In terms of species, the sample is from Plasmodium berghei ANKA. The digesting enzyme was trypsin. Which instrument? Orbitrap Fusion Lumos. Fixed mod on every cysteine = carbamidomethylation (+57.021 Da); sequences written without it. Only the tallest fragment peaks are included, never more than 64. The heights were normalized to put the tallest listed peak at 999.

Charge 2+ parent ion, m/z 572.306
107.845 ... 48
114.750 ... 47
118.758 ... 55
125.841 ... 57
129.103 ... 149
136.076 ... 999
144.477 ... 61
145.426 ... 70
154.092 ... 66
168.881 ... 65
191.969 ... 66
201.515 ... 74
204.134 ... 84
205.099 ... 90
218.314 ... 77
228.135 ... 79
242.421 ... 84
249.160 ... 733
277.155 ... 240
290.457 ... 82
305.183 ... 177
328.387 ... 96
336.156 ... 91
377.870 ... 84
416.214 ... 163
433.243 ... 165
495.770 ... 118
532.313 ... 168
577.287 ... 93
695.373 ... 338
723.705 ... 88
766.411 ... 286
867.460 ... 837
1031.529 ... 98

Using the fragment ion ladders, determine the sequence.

Precursor m/z 572.306, charge 2+, neutral mass 1142.597 Da.

Reading the y ions from the C-terminus, with water plus a proton (19.018) as the start:
y2 204.134: +185.116 = a gap consistent with G + K
y3 305.183: +101.049 = T
y4 433.243: +128.060 = Q
y5 532.313: +99.070 = V
y6 695.373: +163.060 = Y
y7 766.411: +71.038 = A
y8 867.460: +101.049 = T
Between the last y ion and the whole peptide (MH+): 276.14 = a gap consistent with L/I + Y

The steps fix [gap 276.14]TAYVQT[gap 185.116], where a mass stands for residues that they leave open.

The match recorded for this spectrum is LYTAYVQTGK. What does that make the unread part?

276.14 = LY (calculated 276.147)
185.116 = GK (calculated 185.116)
Total: 1142.597 Da calculated, 1142.597 Da from the precursor.

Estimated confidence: high, 99%
Peak identities: imm. Y at 136.076, y8 at 867.460, a2 at 249.160, y6 at 695.373, y7 at 766.411, b2 at 277.155, y3 at 305.183, y5 at 532.313, y4 at 433.243, y4-NH3 at 416.214, y1-H2O at 129.103, int(YTA) at 336.156, y2 at 204.134, int(VQ) at 228.135